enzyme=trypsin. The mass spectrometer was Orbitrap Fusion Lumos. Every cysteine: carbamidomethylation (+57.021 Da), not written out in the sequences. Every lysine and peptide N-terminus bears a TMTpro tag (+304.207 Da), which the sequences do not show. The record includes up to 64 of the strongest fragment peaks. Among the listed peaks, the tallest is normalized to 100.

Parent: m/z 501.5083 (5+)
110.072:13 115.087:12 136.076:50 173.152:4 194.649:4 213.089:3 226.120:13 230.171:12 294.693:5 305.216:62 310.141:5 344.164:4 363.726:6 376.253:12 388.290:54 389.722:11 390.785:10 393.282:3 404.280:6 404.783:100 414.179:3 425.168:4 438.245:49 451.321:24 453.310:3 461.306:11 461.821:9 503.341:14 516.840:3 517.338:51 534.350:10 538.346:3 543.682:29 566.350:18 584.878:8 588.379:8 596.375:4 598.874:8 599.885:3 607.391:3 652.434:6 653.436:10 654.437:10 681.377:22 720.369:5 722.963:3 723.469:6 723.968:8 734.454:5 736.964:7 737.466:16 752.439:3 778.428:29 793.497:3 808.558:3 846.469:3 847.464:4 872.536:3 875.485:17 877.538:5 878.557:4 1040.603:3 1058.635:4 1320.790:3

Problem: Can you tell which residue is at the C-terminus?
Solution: Lysine, K.

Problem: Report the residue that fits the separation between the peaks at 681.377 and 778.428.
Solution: Gap: 97.051 | Match: proline (P) | Residue mass: 97.053

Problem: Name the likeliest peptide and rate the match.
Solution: AKPQYKPPDDK
Reliability: 0.99
Next best: none

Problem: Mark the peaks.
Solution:
- Imm-Y, 136.076
- int(PD), 213.089
- int(PQ), 226.120
- intact tag, 305.216
- int(PPD), 310.141
- b1, 376.253
- y4++, 389.722
- b2++, 404.783
- int(PPDD), 425.168
- y5++, 438.245
- y1, 451.321
- b3++, 453.310
- b4++, 517.338
- b6+++, 543.682
- y2, 566.350
- int(YK), 596.375
- b5++, 598.874
- y3, 681.377
- y4, 778.428
- b2, 808.558
- y5, 875.485

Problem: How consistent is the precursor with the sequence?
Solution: The deviation from the calculated m/z of 501.5063 is +3.9 ppm.